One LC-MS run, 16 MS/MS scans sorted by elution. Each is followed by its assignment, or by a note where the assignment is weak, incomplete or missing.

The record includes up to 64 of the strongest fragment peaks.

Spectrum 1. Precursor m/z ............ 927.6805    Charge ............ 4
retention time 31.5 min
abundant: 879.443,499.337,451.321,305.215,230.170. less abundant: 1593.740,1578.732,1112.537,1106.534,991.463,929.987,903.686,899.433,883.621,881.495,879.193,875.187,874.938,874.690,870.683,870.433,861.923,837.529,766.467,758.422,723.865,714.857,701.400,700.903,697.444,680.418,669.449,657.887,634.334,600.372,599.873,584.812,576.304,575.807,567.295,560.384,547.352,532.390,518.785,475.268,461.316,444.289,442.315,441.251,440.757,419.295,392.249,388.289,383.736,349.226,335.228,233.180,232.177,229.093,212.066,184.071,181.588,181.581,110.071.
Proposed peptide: (tmtpro)-RVHS(ph)NSSNY(ph)NNNNNNNSDSNNK(tmtpro)K(tmtpro)
Confidence: 55%
Alternatives: (tmtpro)-RVHS(ph)NSSNYNNNNNNNS(ph)DSNNK(tmtpro)K(tmtpro) (20%); (tmtpro)-RVHS(ph)NSS(ph)NYNNNNNNNSDSNNK(tmtpro)K(tmtpro) (15%); (tmtpro)-RVHS(ph)NS(ph)SNYNNNNNNNSDSNNK(tmtpro)K(tmtpro) (10%)
Too few site-determining ions to place the modification firmly.
Precursor neutral mass: 3706.693 Da
Peak labels (top candidate): 451.321 (y1+) | 499.337 (y3++) | 305.215 (tag ion) | 461.316 (b1+) | 697.444 (b3+) | 383.736 (b4-H3PO4++) | 600.372 (y5++ M+1) | 599.873 (y5++) | 349.226 (b3++) | 440.757 (b5-H3PO4++) | 532.390 (a2+) | 110.071 (Imm-H) | 701.400 (y7++ M+1) | 700.903 (y7++) | 680.418 (b3-NH3+) | 766.467 (b4-H3PO4+) | 442.315 (y2++) | 669.449 (a3+) | 883.621 (y2+) | 560.384 (b2+) | 584.812 (b8-H3PO4++)

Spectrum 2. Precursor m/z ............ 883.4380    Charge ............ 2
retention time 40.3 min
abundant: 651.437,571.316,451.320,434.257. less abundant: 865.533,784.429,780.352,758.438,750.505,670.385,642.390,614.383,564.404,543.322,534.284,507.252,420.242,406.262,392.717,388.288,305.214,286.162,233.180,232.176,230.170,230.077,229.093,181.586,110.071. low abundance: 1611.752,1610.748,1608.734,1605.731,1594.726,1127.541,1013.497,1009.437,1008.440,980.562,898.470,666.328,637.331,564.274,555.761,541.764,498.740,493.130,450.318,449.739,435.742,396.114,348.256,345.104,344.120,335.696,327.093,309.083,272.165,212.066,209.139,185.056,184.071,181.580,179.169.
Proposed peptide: (tmtpro)-DNMDNNGSYK(tmtpro)
Confidence: 99%
Intensity explained: 21%; Bond coverage: 6 of 9; Precursor neutral mass: 1764.861 Da
Peak labels: 451.320 (y1+) | 305.214 (tag ion) | 420.242 (b1+) | 780.352 (b4+) | 534.284 (b2+) | 614.383 (y2+) | 758.438 (y4+) | 1009.437 (b6+ M+1) | 1008.440 (b6+) | 637.331 (a3+)
Likely interfering peptide: (tmtpro)-EHVNNDNSNNNNDDVSLK(tmtpro), 3+, precursor 884.10. Ions: 564.404 (y2+) | 571.316 (b2+) | 651.437 (y3+) | 670.385 (b3+) | 750.505 (y4+) | 784.429 (b4+) | 865.533 (y5+) | 898.470 (b5+) | 980.562 (y6+) | 1013.497 (b6+) | 1127.541 (b7+)

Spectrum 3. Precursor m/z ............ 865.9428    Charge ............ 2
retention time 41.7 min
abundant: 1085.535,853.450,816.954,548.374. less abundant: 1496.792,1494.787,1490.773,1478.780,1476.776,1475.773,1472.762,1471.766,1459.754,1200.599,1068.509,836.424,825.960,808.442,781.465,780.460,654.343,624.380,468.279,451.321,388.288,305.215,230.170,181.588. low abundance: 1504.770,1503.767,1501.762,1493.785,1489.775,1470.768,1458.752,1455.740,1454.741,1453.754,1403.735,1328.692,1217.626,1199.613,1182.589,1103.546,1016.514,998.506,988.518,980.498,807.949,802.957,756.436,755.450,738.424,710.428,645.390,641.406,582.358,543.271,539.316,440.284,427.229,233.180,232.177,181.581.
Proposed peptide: (tmtpro)-YRNDYS(ph)PK(tmtpro)
Confidence: 99%
Intensity explained: 47%; Bond coverage: 7 of 7; Precursor neutral mass: 1729.871 Da
Peak labels: 853.450 (b4+) | 816.954 (precursor-H3PO4++) | 1085.535 (b6-H3PO4+) | 548.374 (y2+) | 305.215 (tag ion) | 836.424 (b4-NH3+) | 468.279 (b1+) | 451.321 (y1+) | 780.460 (y4-H3PO4+) | 624.380 (b2+) | 1016.514 (b5+) | 1182.589 (b7-H3PO4+) | 738.424 (b3+) | 440.284 (a1+) | 427.229 (b4++) | 710.428 (a3+) | 988.518 (a5+) | 998.506 (b5-H2O+) | 543.271 (b6-H3PO4++)

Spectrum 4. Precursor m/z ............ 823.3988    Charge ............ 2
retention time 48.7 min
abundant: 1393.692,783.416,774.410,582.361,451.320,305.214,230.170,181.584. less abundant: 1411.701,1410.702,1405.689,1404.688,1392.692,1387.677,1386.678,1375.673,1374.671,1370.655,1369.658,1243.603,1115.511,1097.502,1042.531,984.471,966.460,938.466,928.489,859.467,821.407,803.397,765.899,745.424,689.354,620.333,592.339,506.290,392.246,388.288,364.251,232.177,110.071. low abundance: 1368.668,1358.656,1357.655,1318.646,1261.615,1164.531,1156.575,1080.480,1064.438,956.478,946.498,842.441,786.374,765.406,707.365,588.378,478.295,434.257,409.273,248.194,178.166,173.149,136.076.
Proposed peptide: (tmtpro)-SNNS(ph)NYMK(tmtpro)
Confidence: 99%
Intensity explained: 45%; Bond coverage: 7 of 7; Precursor neutral mass: 1644.783 Da
Peak labels: 451.320 (y1+) | 774.410 (precursor-H3PO4++) | 305.214 (tag ion) | 582.361 (y2+) | 620.333 (b3+) | 392.246 (b1+) | 803.397 (b5-H3PO4+) | 689.354 (b4-H3PO4+) | 966.460 (b6-H3PO4+) | 506.290 (b2+) | 859.467 (y4+) | 745.424 (y3+) | 928.489 (y5-H3PO4+) | 1097.502 (b7-H3PO4+) | 1042.531 (y6-H3PO4+) | 592.339 (a3+) | 364.251 (a1+) | 136.076 (Imm-Y) | 1156.575 (y7-H3PO4+) | 842.441 (y4-NH3+) | 478.295 (a2+) | 1064.438 (b6+)

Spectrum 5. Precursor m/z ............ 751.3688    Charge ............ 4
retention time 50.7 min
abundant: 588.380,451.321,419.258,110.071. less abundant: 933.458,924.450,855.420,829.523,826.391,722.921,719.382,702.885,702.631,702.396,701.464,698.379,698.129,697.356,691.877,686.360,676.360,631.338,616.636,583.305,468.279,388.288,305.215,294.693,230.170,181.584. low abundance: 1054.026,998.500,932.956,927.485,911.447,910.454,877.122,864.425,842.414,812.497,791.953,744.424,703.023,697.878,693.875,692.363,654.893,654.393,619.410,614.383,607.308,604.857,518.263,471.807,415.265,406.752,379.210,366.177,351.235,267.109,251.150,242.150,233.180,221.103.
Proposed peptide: (tmtpro)-NPDIS(ph)NTS(ph)QHHVEHIQIHK(tmtpro)
Confidence: 65%
Alternatives: (tmtpro)-NPDIS(ph)NT(ph)SQHHVEHIQIHK(tmtpro) (25%); (tmtpro)-NPDISNT(ph)S(ph)QHHVEHIQIHK(tmtpro) (10%)
Too few site-determining ions to place the modification firmly.
Precursor neutral mass: 3001.446 Da
Peak labels (top candidate): 451.321 (y1+) | 588.380 (y2+) | 110.071 (Imm-H) | 419.258 (b1+) | 631.338 (b3+) | 294.693 (y2++) | 305.215 (tag ion) | 701.464 (y3+) | 722.921 (y9++) | 829.523 (y4+) | 406.752 (y4-NH3++) | 812.497 (y4-NH3+) | 351.235 (y3++) | 927.485 (b6-H3PO4+) | 654.893 (y8++ M+1) | 744.424 (b4+) | 654.393 (y8++) | 267.109 (internal-EH) | 366.177 (internal-HVE) | 379.210 (internal-HIQ) | 415.265 (y4++) | 604.857 (y7++) | 251.150 (internal-HI) | 242.150 (internal-IQ) | 471.807 (y5++)

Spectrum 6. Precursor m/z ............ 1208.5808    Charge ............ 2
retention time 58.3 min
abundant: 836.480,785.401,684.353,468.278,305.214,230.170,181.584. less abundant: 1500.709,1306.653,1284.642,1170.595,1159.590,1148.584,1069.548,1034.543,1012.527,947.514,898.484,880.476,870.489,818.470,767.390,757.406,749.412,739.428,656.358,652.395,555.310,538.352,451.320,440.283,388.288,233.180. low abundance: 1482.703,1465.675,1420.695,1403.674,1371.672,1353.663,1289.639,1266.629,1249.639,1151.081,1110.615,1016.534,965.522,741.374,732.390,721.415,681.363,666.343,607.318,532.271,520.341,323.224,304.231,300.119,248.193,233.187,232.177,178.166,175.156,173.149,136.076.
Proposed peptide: (tmtpro)-YSETINGTNS(ph)EPSNSK(tmtpro)
Confidence: 70%
Alternatives: (tmtpro)-YSETINGTNSEPS(ph)NSK(tmtpro) (30%)
Too few site-determining ions to place the modification firmly.
Precursor neutral mass: 2415.147 Da
Peak labels (top candidate): 836.480 (y5+) | 785.401 (b4+) | 468.278 (b1+) | 684.353 (b3+) | 305.214 (tag ion) | 538.352 (y2+) | 451.320 (y1+) | 440.283 (a1+) | 898.484 (b5+) | 818.470 (y5-H2O+) | 555.310 (b2+) | 1012.527 (b6+) | 652.395 (y3+) | 767.390 (b4-H2O+) | 1034.543 (y7-H3PO4+) | 757.406 (a4+) | 656.358 (a3+) | 880.476 (b5-H2O+) | 870.489 (a5+) | 1306.653 (y10-H3PO4+) | 1284.642 (b9+) | 1069.548 (b7+) | 1170.595 (b8+) | 739.428 (y4+) | 947.514 (y6-H2O+) | 1148.584 (y8-H3PO4+) | 1159.590 (precursor-H3PO4++) | 1353.663 (b10-H3PO4+) | 1482.703 (b11-H3PO4+) | 1420.695 (y11-H3PO4+) | 965.522 (y6+) | 721.415 (y4-H2O+) | 666.343 (b3-H2O+) | 1249.639 (y9-H3PO4+) | 520.341 (y2-H2O+) | 136.076 (Imm-Y) | 1266.629 (b9-H2O+)

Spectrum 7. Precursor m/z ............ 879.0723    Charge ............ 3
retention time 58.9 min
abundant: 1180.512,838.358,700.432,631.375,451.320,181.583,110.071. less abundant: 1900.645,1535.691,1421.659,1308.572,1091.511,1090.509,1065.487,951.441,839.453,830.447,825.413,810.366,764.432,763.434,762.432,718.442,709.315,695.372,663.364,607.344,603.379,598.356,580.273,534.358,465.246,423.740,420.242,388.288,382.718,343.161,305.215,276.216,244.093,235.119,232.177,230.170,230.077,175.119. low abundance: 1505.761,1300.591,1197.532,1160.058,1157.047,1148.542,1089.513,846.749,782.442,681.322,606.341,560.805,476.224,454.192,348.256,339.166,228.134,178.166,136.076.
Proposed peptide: (tmtpro)-C(cam)DEELNDQLNTHPS(ph)M(ox)K(tmtpro)
Confidence: 95%
Intensity explained: 44%; Bond coverage: 12 of 15; Precursor neutral mass: 2634.195 Da
Peak labels: 838.358 (b4+) | 110.071 (Imm-H) | 1180.512 (b7+) | 451.320 (y1+) | 580.273 (b2+) | 764.432 (y4-H3PO4+) | 305.215 (tag ion) | 951.441 (b5+) | 1308.572 (b8+) | 709.315 (b3+) | 1065.487 (b6+) | 465.246 (b1+) | 534.358 (y2-CH4SO+) | 810.366 (a4+) | 1421.659 (b9+) | 1535.691 (b10+) | 598.356 (y2+) | 382.718 (y4-H3PO4++) | 343.161 (internal-LND) | 681.322 (a3+) | 1197.532 (y7-NH3+)

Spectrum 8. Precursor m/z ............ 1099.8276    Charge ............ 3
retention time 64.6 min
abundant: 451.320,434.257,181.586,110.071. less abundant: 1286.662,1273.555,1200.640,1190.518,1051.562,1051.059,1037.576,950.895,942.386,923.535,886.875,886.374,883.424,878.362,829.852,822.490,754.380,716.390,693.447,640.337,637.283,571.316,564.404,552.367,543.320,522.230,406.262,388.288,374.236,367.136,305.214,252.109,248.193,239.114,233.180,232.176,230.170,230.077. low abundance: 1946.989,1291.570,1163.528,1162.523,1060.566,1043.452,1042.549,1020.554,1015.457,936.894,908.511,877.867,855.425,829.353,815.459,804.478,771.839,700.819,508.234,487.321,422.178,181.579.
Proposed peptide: (tmtpro)-EHS(ph)NEC(cam)FTHNDNEVYNTEELK(tmtpro)
Confidence: 98%
Intensity explained: 60%; Bond coverage: 9 of 20; Precursor neutral mass: 3296.461 Da
Peak labels: 451.320 (y1+) | 110.071 (Imm-H) | 434.257 (b1+) | 305.214 (tag ion) | 564.404 (y2+) | 693.447 (y3+) | 571.316 (b2+) | 1037.576 (y6+) | 1200.640 (y7+) | 923.535 (y5+) | 822.490 (y4+) | 886.875 (b12-H3PO4++ M+1) | 522.230 (b6-H3PO4++) | 754.380 (b4-H3PO4+) | 950.895 (b13-H3PO4++) | 886.374 (b12-H3PO4++) | 252.109 (internal-HN) | 883.424 (b5-H3PO4+) | 640.337 (b3-H3PO4+) | 406.262 (a1+) | 1190.518 (b7-H3PO4+) | 829.852 (b11-H3PO4++ M+1) | 239.114 (internal-TH) | 543.320 (a2+) | 367.136 (internal-HND) | 230.077 (internal-ND) | 771.839 (b10-H3PO4++) | 829.353 (b11-H3PO4++) | 1291.570 (b8-H3PO4+) | 804.478 (y4-H2O+) | 1020.554 (y6-NH3+) | 1043.452 (b6-H3PO4+)

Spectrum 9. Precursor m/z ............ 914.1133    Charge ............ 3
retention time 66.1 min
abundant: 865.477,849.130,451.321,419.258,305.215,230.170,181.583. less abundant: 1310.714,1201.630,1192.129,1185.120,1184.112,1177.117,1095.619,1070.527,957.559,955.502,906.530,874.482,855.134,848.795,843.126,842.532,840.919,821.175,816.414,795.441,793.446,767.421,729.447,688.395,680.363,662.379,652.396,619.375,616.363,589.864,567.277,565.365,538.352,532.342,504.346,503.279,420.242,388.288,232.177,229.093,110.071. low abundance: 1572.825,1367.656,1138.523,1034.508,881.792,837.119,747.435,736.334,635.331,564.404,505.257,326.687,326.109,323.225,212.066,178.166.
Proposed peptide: (tmtpro)-NISS(ph)GK(tmtpro)S(ph)IDDSTDNSK(tmtpro)
Confidence: 95%
Intensity explained: 29%; Bond coverage: 9 of 15; Precursor neutral mass: 2739.318 Da
Peak labels: 305.215 (tag ion) | 451.321 (y1+) | 419.258 (b1+) | 955.502 (y6+) | 652.396 (y3+) | 532.342 (b2+) | 538.352 (y2+) | 504.346 (a2+) | 619.375 (b3+) | 767.421 (y4+) | 1070.527 (y7+) | 688.395 (b4-H3PO4+) | 1572.825 (b9-H3PO4+) | 1367.656 (y10-H3PO4+)

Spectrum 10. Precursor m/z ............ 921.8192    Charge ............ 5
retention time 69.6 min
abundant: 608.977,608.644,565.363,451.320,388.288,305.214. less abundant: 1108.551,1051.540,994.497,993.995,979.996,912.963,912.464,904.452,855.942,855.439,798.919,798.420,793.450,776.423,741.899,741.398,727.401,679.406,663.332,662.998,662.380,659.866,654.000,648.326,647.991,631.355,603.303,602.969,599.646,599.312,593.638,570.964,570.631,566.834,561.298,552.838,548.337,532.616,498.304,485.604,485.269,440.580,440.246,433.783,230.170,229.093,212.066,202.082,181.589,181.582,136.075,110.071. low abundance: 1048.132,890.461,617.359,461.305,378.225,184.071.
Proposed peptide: (tmtpro)-K(tmtpro)EEHEGYNNNYIDNDY(ph)NDHSDNIESNNNNK(tmtpro)
Confidence: 40%
Alternatives: (tmtpro)-K(tmtpro)EEHEGYNNNYIDNDYNDHSDNIES(ph)NNNNK(tmtpro) (25%); (tmtpro)-K(tmtpro)EEHEGYNNNYIDNDYNDHS(ph)DNIESNNNNK(tmtpro) (15%)
Too few site-determining ions to place the modification firmly.
Precursor neutral mass: 4604.060 Da
Peak labels (top candidate): 451.320 (y1+) | 608.977 (b10+++ M+1) | 565.363 (y2+) | 305.214 (tag ion) | 608.644 (b10+++) | 912.963 (b10++ M+1) | 631.355 (b5++) | 566.834 (b4++) | 136.075 (Imm-Y) | 570.964 (b9+++ M+1) | 798.919 (b8++ M+1) | 679.406 (y3+) | 912.464 (b10++) | 659.866 (b6++) | 663.332 (b11+++ M+1) | 570.631 (b9+++) | 994.497 (b11++ M+1) | 532.616 (b8+++) | 110.071 (Imm-H) | 498.304 (b3++) | 741.899 (b7++ M+1) | 229.093 (internal-NN) | 798.420 (b8++) | 741.398 (b7++) | 440.580 (b6+++ M+1) | 662.998 (b11+++) | 440.246 (b6+++) | 548.337 (y2-NH3+) | 662.380 (y3-NH3+) | 993.995 (b11++) | 776.423 (y4-NH3+) | 855.439 (b9++) | 433.783 (b2++) | 202.082 (internal-SN) | 793.450 (y4+) | 378.225 (b4+++) | 890.461 (y5-NH3+) | 184.071 (internal-SN-H2O)

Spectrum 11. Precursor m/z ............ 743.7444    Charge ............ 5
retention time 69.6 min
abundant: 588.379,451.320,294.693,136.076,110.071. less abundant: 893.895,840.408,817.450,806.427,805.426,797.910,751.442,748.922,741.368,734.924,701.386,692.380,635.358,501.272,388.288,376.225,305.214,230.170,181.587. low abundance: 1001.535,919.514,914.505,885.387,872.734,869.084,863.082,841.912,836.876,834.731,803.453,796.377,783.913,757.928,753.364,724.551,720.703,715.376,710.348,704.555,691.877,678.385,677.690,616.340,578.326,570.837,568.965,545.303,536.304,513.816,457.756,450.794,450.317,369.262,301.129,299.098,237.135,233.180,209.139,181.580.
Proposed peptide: (tmtpro)-K(tmtpro)YGS(ph)NENLHVNS(ph)DEENDSYYHK(tmtpro)
Confidence: 99%
Intensity explained: 69%; Bond coverage: 9 of 21; Precursor neutral mass: 3713.686 Da
Peak labels: 451.320 (y1+) | 110.071 (Imm-H) | 588.379 (y2+) | 136.076 (Imm-Y) | 294.693 (y2++) | 692.380 (b7-H3PO4++) | 748.922 (b8-H3PO4++) | 305.214 (tag ion) | 751.442 (y3+) | 797.910 (b8++) | 741.368 (b7++) | 893.895 (y12-H3PO4++) | 635.358 (b6-H3PO4++) | 501.272 (y5++) | 817.450 (b9-H3PO4++) | 376.225 (y3++) | 570.837 (b5-H3PO4++) | 369.262 (b1++) | 209.139 (internal-HV-CO) | 513.816 (b4-H3PO4++) | 301.129 (internal-YH) | 450.794 (b2++) | 836.876 (y11-H3PO4++) | 1001.535 (y5+) | 914.505 (y4+) | 237.135 (internal-HV) | 457.756 (y4++)

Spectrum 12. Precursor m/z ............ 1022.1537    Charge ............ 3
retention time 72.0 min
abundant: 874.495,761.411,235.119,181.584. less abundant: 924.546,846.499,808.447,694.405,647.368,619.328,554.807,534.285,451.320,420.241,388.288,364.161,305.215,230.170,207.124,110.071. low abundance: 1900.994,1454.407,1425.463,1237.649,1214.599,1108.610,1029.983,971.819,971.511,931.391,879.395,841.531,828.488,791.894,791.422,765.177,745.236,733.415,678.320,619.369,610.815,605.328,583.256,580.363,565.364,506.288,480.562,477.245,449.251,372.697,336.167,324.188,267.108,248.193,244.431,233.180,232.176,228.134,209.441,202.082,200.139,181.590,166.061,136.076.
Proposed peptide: (tmtpro)-DNINIPHEISNSNSSS(ph)YNNEK(tmtpro)
Confidence: 35%
Alternatives: (tmtpro)-DNINIPHEISNSNSS(ph)SYNNEK(tmtpro) (30%); (tmtpro)-DNINIPHEISNSNS(ph)SSYNNEK(tmtpro) (20%); (tmtpro)-DNINIPHEISNS(ph)NSSSYNNEK(tmtpro) (5%)
Too few site-determining ions to place the modification firmly.
Precursor neutral mass: 3063.439 Da
Peak labels (top candidate): 761.411 (b4+) | 874.495 (b5+) | 235.119 (internal-PH) | 451.320 (y1+) | 647.368 (b3+) | 534.285 (b2+) | 364.161 (internal-PHE) | 619.328 (b8++) | 305.215 (tag ion) | 846.499 (a5+) | 207.124 (internal-PH-CO) | 420.241 (b1+) | 694.405 (y3+) | 554.807 (b7++) | 808.447 (y4+) | 110.071 (Imm-H) | 580.363 (y2+) | 477.245 (internal-IPHE) | 971.511 (y5+) | 1237.649 (b8+) | 136.076 (Imm-Y) | 791.422 (y4-NH3+) | 733.415 (a4+) | 1214.599 (y8-H3PO4+) | 619.369 (a3+) | 267.108 (internal-HE) | 678.320 (internal-PHEISN) | 1108.610 (b7+) | 506.288 (a2+) | 610.815 (b8-NH3++) | 202.082 (internal-SN) | 200.139 (internal-NI-CO) | 228.134 (internal-NI)

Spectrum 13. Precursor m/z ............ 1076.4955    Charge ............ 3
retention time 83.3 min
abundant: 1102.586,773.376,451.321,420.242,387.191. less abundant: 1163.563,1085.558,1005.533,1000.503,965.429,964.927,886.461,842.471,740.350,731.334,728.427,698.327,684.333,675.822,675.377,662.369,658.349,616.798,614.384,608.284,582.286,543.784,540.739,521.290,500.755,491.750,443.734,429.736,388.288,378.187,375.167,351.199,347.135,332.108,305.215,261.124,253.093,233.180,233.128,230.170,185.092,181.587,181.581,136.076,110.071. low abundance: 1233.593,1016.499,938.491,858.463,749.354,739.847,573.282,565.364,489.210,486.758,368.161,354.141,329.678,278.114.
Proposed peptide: (tmtpro)-DTHDINYS(ph)YTTTDDVPYNNYK(tmtpro)
Confidence: 98%
Intensity explained: 74%; Bond coverage: 13 of 20; Precursor neutral mass: 3226.465 Da
Peak labels: 451.321 (y1+) | 387.191 (b4++) | 773.376 (b4+) | 1102.586 (y6+) | 420.242 (b1+) | 614.384 (y2+) | 500.755 (b6++) | 233.128 (internal-PY-CO) | 616.798 (b8-H3PO4++) | 1000.503 (b6+) | 110.071 (Imm-H) | 136.076 (Imm-Y) | 842.471 (y4+) | 305.215 (tag ion) | 728.427 (y3+) | 886.461 (b5+) | 521.290 (b2+) | 443.734 (b5++) | 261.124 (internal-PY) | 375.167 (internal-PYN) | 1005.533 (y5+) | 491.750 (b6-H2O++) | 658.349 (b3+) | 1085.558 (y6-NH3+) | 965.429 (b14-H3PO4++ M+1) | 582.286 (b7++) | 253.093 (internal-HD) | 698.327 (b9-H3PO4++) | 1163.563 (b7+) | 378.187 (b4-H2O++) | 332.108 (internal-TDD) | 964.927 (b14-H3PO4++) | 329.678 (b3++) | 278.114 (internal-NY) | 489.210 (internal-PYNN) | 573.282 (b7-H2O++) | 354.141 (internal-THD) | 858.463 (a5+)

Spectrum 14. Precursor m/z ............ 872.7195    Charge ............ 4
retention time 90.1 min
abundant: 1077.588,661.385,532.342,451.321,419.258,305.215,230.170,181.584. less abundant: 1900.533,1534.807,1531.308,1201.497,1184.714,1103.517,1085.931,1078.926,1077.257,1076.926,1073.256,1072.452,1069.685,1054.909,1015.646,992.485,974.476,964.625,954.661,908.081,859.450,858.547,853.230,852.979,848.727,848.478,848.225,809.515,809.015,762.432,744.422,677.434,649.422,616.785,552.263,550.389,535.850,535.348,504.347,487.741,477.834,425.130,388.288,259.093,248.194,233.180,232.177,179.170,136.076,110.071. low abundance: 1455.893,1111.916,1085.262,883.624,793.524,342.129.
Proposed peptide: (tmtpro)-NIET(ph)DDEEETLVVK(tmtpro)DDAK(tmtpro)K(tmtpro)
Confidence: 99%
Intensity explained: 50%; Bond coverage: 14 of 18; Precursor neutral mass: 3486.849 Da
Peak labels: 451.321 (y1+) | 419.258 (b1+) | 305.215 (tag ion) | 661.385 (b3+) | 532.342 (b2+) | 848.727 (precursor-H3PO4++++ M+2) | 848.478 (precursor-H3PO4++++ M+1) | 858.547 (y7++) | 974.476 (b6-H3PO4+) | 908.081 (y8++) | 744.422 (b4-H3PO4+) | 504.347 (a2+) | 809.515 (y6++ M+1) | 954.661 (y3+) | 477.834 (y3++) | 848.225 (precursor-H3PO4++++) | 859.450 (b5-H3PO4+) | 1103.517 (b7-H3PO4+) | 809.015 (y6++) | 762.432 (internal-VK(tmtpro)DD) | 1069.685 (y4+) | 1184.714 (y5+) | 1072.452 (b6+) | 535.348 (y4++) | 1201.497 (b7+) | 964.625 (y9++) | 883.624 (y2+)

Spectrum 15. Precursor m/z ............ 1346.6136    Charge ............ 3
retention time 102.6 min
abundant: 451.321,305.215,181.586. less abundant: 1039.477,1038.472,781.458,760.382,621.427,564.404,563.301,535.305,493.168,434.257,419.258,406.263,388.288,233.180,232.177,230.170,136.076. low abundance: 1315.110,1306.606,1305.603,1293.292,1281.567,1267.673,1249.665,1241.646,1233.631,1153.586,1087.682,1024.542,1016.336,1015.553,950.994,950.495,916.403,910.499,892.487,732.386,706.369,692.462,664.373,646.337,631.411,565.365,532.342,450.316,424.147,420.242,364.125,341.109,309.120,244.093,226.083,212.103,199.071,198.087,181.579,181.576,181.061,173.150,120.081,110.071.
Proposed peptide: (tmtpro)-EEM(ox)NY(ph)DENDNRYILLESQDIENEC(cam)GLK(tmtpro)
Confidence: 70%
Alternatives: (tmtpro)-EEM(ox)NYDENDNRY(ph)ILLESQDIENEC(cam)GLK(tmtpro) (10%); (tmtpro)-EEM(ox)NYDENDNRYILLES(ph)QDIENEC(cam)GLK(tmtpro) (5%)
Too few site-determining ions to place the modification firmly.
Precursor neutral mass: 4036.819 Da
Peak labels (top candidate): 451.321 (y1+) | 305.215 (tag ion) | 434.257 (b1+) | 563.301 (b2+) | 621.427 (y3+) | 564.404 (y2+) | 781.458 (y4+) | 136.076 (Imm-Y) | 535.305 (a2+) | 406.263 (a1+) | 760.382 (b4-CH4SO+) | 1024.542 (y6+) | 892.487 (y5-H2O+) | 1153.586 (y7+) | 646.337 (b3-CH4SO+) | 910.499 (y5+)

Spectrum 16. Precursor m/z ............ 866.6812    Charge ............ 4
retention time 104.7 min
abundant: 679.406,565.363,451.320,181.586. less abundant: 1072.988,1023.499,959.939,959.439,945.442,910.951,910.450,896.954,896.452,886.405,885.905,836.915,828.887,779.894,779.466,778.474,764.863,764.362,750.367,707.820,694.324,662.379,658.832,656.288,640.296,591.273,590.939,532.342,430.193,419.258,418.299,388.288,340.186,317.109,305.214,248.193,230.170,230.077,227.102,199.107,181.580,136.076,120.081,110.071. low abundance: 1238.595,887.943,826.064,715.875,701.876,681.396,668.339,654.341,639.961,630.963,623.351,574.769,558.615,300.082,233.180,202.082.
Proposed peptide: (tmtpro)-IYERS(ph)DEHIENFPELSNDLVNNK(tmtpro)
Confidence: 99%
Intensity explained: 67%; Bond coverage: 11 of 22; Precursor neutral mass: 3462.696 Da
Peak labels: 451.320 (y1+) | 679.406 (y3+) | 565.363 (y2+) | 305.214 (tag ion) | 910.951 (b12-H3PO4++ M+1) | 836.915 (b11-H3PO4++) | 227.102 (internal-PE) | 886.405 (b11++ M+1) | 959.939 (b12++ M+1) | 885.905 (b11++) | 658.832 (b8-H3PO4++) | 120.081 (Imm-F) | 778.474 (y4+) | 910.450 (b12-H3PO4++) | 656.288 (internal-PELSND) | 340.186 (internal-PEL) | 707.820 (b8++) | 959.439 (b12++) | 317.109 (internal-SND) | 662.379 (y3-NH3+) | 110.071 (Imm-H) | 828.887 (b10++) | 136.076 (Imm-Y) | 764.863 (b9++ M+1) | 418.299 (b1+) | 199.107 (internal-PE-CO) | 430.193 (internal-LSND) | 640.296 (b12+++ M+1) | 230.077 (internal-ND) | 1023.499 (b14-H3PO4++) | 590.939 (b11+++) | 764.362 (b9++) | 779.894 (b10-H3PO4++) | 202.082 (internal-SN) | 639.961 (b12+++) | 574.769 (b6++)

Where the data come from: Organism of origin: Plasmodium falciparum 3D7. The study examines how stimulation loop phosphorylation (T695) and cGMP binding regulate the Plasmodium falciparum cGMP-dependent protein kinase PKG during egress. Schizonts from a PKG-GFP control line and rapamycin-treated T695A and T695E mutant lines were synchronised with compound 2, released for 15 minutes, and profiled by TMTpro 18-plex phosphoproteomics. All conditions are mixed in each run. Saponin-lysed schizonts, urea extraction, LysC/trypsin digestion, TMTpro 18-plex labelling, SMOAC (TiO2 and Fe-NTA) phosphopeptide enrichment, high-pH reversed-phase fractionation; nanoLC on 50 cm EASY-Spray column, Orbitrap DDA with HCD MS2 and SPS MS3. Digestion protease: trypsin. Fragmentation by HCD; spectra measured on Orbitrap Eclipse.